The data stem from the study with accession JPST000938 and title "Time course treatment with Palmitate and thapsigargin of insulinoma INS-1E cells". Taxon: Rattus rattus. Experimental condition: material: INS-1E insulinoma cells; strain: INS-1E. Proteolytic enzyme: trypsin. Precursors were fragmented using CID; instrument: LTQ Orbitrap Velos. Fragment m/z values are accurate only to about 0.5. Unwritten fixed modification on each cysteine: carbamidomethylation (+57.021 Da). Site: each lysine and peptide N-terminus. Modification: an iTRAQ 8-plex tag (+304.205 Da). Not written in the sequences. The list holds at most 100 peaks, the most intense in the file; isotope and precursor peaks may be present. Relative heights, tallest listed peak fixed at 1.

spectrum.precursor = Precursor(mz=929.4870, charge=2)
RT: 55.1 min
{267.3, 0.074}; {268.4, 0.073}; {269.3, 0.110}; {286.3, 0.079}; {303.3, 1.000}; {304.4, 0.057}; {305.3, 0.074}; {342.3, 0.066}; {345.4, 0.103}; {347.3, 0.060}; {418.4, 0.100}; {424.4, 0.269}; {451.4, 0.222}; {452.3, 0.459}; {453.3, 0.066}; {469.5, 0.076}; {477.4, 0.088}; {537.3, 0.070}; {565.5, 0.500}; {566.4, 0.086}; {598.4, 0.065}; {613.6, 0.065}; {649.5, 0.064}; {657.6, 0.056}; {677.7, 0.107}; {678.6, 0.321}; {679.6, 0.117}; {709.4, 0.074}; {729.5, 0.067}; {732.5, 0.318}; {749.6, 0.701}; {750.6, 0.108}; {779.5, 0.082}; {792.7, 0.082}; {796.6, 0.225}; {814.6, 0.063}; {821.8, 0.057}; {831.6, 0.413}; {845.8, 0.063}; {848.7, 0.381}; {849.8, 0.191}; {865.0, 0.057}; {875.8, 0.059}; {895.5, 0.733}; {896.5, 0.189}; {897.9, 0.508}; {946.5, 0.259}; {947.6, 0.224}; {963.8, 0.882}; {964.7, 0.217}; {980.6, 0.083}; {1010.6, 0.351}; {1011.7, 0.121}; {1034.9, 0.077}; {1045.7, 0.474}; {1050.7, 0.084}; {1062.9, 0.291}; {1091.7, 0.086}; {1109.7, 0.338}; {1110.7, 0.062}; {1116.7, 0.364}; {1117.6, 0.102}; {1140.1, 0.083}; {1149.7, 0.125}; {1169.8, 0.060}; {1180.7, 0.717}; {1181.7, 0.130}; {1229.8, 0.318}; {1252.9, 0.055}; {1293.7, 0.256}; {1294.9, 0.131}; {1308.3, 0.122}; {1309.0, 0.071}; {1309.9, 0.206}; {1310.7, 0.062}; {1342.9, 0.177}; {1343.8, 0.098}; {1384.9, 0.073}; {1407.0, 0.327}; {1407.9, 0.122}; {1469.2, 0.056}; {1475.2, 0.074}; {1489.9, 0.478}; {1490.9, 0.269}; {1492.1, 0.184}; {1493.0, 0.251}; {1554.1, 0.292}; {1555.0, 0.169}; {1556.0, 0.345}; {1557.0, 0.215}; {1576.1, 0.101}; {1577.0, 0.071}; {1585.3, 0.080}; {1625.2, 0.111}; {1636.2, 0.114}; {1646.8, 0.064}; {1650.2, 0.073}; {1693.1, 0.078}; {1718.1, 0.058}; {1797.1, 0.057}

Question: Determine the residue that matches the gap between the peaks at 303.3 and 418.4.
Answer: The gap comes to 115.1. The residue that fits is aspartate (D), residue mass 115.0.

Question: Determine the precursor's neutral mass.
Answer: The calculation (m/z − 1.00728) × 2 returns 1856.959 Da.

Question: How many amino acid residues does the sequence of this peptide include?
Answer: It contains 14 residues.

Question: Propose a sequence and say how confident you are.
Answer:
1. FLLAVDVSGSM[Oxidation]DQR 0.99

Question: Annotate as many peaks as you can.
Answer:
y2: 303.3
y3: 418.4
y6: 709.4
y7: 796.6
y8: 895.5
y9: 1010.6
y10: 1109.7
y11: 1180.7
y12: 1293.7
y13: 1407.0
b1: 452.3
b3: 678.6
b4: 749.6
b5: 848.7
b6: 963.8
b7: 1062.9
b12: 1556.0
y2-NH3: 286.3
y7-NH3: 779.5
y10-H2O: 1091.7
a1: 424.4
a7: 1034.9
b2 or y4: 565.5
b1 iso1: 453.3
b3 iso1: 679.6
b4 iso1: 750.6
b5 iso1: 849.8
y8 iso1: 896.5
b6 iso1: 964.7
y9 iso1: 1011.7
y10 iso1: 1110.7
y11 iso1: 1181.7
y12 iso1: 1294.9
y13 iso1: 1407.9
b12 iso1: 1557.0